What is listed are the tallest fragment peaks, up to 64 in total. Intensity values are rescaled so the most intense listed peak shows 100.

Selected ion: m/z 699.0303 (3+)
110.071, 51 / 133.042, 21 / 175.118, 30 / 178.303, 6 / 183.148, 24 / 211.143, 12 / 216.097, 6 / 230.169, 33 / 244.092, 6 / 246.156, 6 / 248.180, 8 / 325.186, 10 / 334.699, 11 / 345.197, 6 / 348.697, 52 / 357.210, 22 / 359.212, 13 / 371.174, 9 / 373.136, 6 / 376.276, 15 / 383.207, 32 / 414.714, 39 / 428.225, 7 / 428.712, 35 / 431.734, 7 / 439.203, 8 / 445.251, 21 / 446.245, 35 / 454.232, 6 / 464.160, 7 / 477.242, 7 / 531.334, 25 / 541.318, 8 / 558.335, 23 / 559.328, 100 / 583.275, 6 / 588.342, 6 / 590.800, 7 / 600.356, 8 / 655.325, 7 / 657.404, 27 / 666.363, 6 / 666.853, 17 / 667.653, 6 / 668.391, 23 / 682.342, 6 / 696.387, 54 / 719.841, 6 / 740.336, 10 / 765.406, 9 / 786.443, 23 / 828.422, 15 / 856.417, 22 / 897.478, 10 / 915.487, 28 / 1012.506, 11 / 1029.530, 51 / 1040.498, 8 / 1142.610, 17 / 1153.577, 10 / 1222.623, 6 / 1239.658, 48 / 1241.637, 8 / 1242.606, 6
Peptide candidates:
  (tmt)-ESLHC(cam)PLNEEVIAQAR [99%]
Modifications: a TMT 6/10/11-plex tag on the N-terminus and carbamidomethylation on C5 | Chemical formula: C86[13C]4H148N25[15N]O29S | Calculated mass: 2094.0731 Da | Precursor mass error: -1.9 ppm | Matched intensity: 78% | Bonds covered: 14 of 15 | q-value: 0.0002 | Protein match: E3 ubiquitin-protein ligase UBR1 (Ubr1, O70481) | Organism: Mus musculus | Precursor neutral mass: 2094.069 Da
Ion assignments:
ion	m/z
immonium H	110.071
immonium C(cam)	133.042
y1	175.118
internal-PL-CO	183.148
internal-PL	211.143
internal-NE-CO	216.097
intact tag	230.169
internal-NE	244.092
y2	246.156
internal-PLN	325.186
b4++	348.697
b1	359.212
internal-C(cam)PL	371.174
internal-NEE	373.136
y4-NH3	428.225
b5++	428.712
y4	445.251
b2	446.245
internal-PLNE	454.232
b6++	477.242
a3	531.334
b3-H2O	541.318
y5	558.335
b3	559.328
internal-PLNEE	583.275
b8++	590.800
b9++	655.325
y6	657.404
a4	668.391
internal-PLNEEV	682.342
b4	696.387
b10++	719.841
y7	786.443
a5	828.422
b5	856.417
y8-H2O	897.478
y8	915.487
y9-NH3	1012.506
y9	1029.530
y10	1142.610
y11	1239.658

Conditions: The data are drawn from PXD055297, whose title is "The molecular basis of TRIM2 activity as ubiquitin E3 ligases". Species listed for the study: Homo sapiens and Mus musculus. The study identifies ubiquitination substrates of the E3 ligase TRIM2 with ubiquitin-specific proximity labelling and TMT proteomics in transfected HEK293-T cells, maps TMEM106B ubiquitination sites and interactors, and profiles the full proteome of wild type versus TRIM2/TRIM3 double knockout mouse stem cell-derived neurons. enzyme=trypsin. MS/MS fragmentation: HCD.